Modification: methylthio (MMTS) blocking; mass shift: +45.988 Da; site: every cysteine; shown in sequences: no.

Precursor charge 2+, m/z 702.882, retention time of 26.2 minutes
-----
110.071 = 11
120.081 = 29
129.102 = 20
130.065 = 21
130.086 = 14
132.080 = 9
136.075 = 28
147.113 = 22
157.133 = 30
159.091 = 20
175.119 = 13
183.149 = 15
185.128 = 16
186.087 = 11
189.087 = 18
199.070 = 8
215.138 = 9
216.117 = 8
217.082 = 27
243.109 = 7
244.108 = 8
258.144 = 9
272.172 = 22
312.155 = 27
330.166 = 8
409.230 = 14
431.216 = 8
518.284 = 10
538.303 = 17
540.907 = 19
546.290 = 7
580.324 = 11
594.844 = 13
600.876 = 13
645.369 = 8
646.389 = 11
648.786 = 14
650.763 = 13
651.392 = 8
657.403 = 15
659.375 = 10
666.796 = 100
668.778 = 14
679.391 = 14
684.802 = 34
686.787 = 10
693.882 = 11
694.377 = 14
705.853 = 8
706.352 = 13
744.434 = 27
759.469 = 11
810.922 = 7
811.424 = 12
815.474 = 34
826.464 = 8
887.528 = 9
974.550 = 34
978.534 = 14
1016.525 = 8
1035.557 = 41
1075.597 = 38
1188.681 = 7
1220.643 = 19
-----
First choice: DTLTSQLKELEK
Posterior probability: 99%
Not ruled out: none
Elemental formula: C60H105N15O23; Calculated monoisotopic mass: 1403.7508 Da; Matched intensity: 28%; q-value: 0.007; Protein: LINE-1 retrotransposable element ORF2 protein (O00370); Protein positions: 315-326; Cleavage: one end was not made by the enzyme
What each peak is: 129.102 -> y1-H2O+ | 130.086 -> y1-NH3+ | 147.113 -> y1+ | 189.087 -> a2+ | 199.070 -> b2-H2O+ | 217.082 -> b2+ | 258.144 -> y2-H2O+ | 312.155 -> b3-H2O+ | 330.166 -> b3+ | 431.216 -> b4+ | 518.284 -> y4+ | 538.303 -> y9++ | 594.844 -> y10++ | 645.369 -> y11++ | 693.882 -> precursor-H2O++ | 974.550 -> y8+ | 1016.525 -> b9+ | 1075.597 -> y9+ | 1188.681 -> y10+

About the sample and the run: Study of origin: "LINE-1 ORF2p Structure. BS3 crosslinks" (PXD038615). Material from Homo sapiens was analysed. Sample conditions: material: purified full-length ORF2p protein; treatment: BS3 cross-linker. The proteins had been digested by trypsin. Instrument = Orbitrap Exploris 480; fragmentation = HCD.